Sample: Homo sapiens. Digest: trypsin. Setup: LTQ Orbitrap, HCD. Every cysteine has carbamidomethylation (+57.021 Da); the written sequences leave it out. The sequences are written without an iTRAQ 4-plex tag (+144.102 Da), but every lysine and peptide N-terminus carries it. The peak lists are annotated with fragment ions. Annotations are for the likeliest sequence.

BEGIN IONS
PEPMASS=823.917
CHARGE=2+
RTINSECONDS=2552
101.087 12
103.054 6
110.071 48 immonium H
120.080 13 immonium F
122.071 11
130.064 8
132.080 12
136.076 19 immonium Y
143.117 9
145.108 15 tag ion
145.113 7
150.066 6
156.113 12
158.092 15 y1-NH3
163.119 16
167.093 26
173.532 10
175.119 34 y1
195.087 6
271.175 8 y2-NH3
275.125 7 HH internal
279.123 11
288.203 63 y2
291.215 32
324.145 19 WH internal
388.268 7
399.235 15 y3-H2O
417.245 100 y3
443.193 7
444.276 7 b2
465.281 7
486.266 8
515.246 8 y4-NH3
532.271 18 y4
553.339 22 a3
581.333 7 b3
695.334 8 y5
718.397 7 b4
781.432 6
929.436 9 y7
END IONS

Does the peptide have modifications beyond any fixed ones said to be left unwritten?
Affirmative: deamidation on N8.

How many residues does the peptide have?
Residue count: 11.

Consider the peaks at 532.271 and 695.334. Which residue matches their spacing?
Taking the difference yields 163.063, in agreement with tyrosine (Y), residue mass 163.063.

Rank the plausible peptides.
IWHHSFYN(+0.98)ELR
Assignment confidence: 99%
Next best: n/a

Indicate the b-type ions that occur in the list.
b2, b3 and b4.

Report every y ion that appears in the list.
y1, y2, y3, y4, y5 and y7.

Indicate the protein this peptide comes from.
Actin, aortic smooth muscle (ACTA2, P62736), residues 87 to 97; it is shared, with other genes numbering 1.

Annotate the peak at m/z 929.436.
m/z 929.436 is y7: the last 7 residues (SFYNELR), charge 1+.